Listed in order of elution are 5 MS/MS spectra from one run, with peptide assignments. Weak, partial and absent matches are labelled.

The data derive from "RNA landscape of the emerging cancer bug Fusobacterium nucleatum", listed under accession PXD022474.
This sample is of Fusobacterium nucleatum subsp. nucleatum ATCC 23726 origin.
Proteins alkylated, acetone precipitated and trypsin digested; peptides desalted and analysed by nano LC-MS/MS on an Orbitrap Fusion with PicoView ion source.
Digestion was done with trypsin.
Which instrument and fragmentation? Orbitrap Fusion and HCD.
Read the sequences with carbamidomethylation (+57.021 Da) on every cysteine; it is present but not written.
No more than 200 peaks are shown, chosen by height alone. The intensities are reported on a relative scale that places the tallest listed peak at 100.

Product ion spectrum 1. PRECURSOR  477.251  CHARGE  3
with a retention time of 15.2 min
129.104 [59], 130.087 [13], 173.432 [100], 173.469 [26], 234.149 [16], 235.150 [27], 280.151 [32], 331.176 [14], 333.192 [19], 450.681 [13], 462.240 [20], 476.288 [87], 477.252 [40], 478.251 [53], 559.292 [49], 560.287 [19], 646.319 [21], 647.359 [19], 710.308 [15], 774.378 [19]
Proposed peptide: LTKGQGAGASPETGR
Chance of being right: 0.90
Matched intensity: 24%
Fragment matches: 559.292: y5 | 280.151: y5++ | 646.319: y6 | 462.240: y4 | 333.192: y3 | 774.378: y8

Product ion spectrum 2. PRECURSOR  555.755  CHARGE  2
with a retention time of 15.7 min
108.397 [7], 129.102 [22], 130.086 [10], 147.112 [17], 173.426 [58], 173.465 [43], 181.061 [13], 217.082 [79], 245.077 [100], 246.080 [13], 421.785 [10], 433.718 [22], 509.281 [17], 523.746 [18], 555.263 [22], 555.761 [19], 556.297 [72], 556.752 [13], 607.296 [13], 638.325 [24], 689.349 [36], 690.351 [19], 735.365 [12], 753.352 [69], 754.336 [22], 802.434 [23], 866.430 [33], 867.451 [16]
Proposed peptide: DELDESM(ox)KK
Chance of being right: 0.85
Matched intensity: 59%
Fragment matches: 245.077: b2 | 217.082: a2 | 753.352: y6 | 689.349: y6-CH4SO | 866.430: y7 | 638.325: y5 | 802.434: y7-CH4SO | 433.718: y7++ | 129.102: y1-H2O | 690.351: y6-CH4SO M+1 | 509.281: y4 | 147.112: y1 | 246.080: b2 M+1 | 130.086: y1-NH3

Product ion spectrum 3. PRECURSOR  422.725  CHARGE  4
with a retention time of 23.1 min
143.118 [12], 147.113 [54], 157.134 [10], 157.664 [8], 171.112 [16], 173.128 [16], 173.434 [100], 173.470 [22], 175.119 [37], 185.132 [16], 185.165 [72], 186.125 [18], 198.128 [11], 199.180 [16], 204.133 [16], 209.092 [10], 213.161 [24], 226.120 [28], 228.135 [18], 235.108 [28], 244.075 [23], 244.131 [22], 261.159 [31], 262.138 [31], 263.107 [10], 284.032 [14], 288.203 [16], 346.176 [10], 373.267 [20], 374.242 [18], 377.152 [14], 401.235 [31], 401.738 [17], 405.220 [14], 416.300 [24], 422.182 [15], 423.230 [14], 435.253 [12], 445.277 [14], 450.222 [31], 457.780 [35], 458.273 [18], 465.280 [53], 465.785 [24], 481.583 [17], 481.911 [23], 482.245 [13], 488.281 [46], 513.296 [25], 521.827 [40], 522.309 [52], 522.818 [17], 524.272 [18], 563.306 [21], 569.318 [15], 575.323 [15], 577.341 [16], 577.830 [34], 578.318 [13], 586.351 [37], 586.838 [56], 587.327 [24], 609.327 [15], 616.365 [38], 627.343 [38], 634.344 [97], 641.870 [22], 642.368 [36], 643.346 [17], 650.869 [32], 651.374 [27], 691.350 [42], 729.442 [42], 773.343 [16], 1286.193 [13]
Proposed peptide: VQCEEILRDEIRK
Chance of being right: 0.95
Matched intensity: 22%
Fragment matches: 147.113: y1 | 465.280: y7++ | 521.827: y8++ | 586.351: y9++ | 642.368: y5-H2O | 577.830: y9-NH3++ | 650.869: y10++ | 651.374: y10++ M+1 | 465.785: y7++ M+1 | 416.300: y3 | 641.870: y10-H2O++ | 228.135: b2 | 643.346: y5-NH3 | 577.341: y9-H2O++

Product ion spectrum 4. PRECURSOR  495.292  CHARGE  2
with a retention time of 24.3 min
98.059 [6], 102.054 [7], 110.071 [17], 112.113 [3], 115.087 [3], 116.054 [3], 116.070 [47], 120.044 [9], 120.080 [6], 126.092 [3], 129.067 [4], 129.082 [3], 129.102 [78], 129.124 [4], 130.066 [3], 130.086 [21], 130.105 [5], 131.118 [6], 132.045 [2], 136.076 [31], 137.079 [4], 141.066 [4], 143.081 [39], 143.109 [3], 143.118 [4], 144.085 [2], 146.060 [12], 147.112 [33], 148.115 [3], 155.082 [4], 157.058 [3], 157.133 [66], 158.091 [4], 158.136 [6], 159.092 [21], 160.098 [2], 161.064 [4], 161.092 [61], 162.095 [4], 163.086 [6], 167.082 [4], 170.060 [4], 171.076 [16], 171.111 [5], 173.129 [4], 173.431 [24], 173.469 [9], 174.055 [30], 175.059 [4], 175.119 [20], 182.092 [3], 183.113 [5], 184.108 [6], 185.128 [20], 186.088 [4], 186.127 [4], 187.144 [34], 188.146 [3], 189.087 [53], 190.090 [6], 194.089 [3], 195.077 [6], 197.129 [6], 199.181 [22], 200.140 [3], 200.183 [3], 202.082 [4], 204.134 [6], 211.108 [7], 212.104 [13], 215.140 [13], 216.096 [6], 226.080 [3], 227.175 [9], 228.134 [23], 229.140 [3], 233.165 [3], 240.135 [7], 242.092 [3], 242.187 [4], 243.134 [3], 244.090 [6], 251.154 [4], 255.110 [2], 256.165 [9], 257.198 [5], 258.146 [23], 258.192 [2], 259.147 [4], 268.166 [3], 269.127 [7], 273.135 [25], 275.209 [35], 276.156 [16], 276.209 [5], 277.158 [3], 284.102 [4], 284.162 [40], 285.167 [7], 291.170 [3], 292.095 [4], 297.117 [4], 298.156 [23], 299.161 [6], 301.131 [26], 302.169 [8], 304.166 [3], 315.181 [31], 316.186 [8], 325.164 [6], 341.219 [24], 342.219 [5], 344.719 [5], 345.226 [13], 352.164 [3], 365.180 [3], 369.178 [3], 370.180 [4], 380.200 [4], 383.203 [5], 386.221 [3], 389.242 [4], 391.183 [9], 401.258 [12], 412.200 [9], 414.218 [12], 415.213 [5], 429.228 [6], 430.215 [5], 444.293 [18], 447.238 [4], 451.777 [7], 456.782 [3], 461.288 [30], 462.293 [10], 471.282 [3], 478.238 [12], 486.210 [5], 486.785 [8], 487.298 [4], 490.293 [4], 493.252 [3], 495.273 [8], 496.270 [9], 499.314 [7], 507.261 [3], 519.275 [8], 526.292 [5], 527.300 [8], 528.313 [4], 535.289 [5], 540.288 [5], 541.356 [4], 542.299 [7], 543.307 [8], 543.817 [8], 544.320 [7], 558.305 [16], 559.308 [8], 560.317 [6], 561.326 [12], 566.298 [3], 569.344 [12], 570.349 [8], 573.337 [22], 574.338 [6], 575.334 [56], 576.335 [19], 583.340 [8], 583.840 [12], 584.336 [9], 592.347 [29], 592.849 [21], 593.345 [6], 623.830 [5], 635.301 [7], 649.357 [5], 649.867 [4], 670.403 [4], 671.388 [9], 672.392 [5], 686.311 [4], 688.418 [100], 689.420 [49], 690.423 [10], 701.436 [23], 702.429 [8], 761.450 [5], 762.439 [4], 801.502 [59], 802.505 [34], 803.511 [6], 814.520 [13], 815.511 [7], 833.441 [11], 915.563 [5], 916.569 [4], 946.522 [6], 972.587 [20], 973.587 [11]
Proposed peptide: STILNWKK
Chance of being right: 0.99
Matched intensity: 38%
Fragment matches: 688.418: y5 | 129.102: y1-H2O | 161.092: a2 | 801.502: y6 | 575.334: y4 | 189.087: b2 | 689.420: y5 M+1 | 284.162: b3-H2O | 275.209: y2 | 802.505: y6 M+1 | 147.112: y1 | 461.288: y3 | 341.219: int ILN | 130.086: y1-NH3 | 159.092: immonium W | 576.335: y4 M+1 | 171.076: b2-H2O | 558.305: y4-NH3 | 401.258: y6++ | 690.423: y5 M+2 | 462.293: y3 M+1 | 671.388: y5-NH3 | 527.300: int ILNW | 559.308: y4-NH3 M+1 | 486.785: parent-NH3++ | 302.169: b3 | 451.777: y7++ | 285.167: b3-H2O M+1 | 190.090: b2 M+1 | 429.228: int NWK | 803.511: y6 M+2 | 342.219: int ILN M+1 | 257.198: y2-H2O | 672.392: y5-NH3 M+1 | 276.209: y2 M+1 | 162.095: a2 M+1 | 148.115: y1 M+1
Further peaks fit a co-eluting peptide: LWNEANYHLSNLKDEK/4 at m/z 494.25, with 276.156: y2 | 391.183: y3 | 414.218: b3 | 519.275: y4 | 833.441: y7 | 946.522: y8

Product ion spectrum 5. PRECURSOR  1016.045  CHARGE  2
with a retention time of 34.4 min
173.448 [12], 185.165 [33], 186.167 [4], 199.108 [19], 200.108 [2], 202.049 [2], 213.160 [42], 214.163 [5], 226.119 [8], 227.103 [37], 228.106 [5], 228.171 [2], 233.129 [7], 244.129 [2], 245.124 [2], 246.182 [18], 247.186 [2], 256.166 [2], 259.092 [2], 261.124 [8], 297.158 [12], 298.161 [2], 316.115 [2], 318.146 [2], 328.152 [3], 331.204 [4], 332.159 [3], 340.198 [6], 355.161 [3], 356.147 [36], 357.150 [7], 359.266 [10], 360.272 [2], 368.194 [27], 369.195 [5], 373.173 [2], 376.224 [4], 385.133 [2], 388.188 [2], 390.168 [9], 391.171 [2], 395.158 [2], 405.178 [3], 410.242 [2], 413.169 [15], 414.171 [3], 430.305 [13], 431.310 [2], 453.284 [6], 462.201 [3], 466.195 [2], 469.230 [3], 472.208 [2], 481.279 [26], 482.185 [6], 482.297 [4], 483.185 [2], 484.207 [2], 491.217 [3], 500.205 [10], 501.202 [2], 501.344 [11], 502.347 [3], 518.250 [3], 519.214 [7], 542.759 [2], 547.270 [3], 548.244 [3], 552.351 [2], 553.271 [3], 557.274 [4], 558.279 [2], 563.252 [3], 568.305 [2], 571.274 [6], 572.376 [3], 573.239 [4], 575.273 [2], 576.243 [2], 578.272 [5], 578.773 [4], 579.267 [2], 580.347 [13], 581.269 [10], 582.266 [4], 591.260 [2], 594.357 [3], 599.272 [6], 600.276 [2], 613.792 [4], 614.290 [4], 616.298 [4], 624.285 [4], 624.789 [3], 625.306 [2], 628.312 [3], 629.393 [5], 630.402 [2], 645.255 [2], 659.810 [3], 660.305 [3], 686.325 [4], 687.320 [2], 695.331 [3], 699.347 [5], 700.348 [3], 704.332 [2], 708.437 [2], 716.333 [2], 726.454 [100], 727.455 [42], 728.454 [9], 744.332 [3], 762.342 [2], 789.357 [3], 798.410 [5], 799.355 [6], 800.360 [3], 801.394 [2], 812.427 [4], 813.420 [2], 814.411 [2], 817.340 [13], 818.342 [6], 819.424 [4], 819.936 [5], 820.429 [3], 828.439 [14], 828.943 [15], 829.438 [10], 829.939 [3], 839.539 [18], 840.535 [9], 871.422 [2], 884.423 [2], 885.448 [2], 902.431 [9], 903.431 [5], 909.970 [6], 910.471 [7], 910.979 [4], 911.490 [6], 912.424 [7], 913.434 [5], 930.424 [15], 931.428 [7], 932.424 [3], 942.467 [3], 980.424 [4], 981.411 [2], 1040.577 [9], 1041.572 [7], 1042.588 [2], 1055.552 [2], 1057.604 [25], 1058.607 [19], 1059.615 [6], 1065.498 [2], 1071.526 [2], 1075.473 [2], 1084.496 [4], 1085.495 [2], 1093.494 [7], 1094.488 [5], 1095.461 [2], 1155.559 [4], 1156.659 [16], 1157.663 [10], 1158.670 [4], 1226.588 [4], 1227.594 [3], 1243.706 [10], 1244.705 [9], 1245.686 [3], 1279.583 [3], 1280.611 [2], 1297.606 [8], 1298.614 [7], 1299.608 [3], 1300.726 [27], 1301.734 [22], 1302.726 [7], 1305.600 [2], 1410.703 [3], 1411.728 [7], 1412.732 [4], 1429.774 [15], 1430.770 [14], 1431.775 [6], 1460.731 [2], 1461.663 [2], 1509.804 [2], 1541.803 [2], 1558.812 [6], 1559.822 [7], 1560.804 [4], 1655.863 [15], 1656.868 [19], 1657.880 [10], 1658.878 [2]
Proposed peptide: no confident match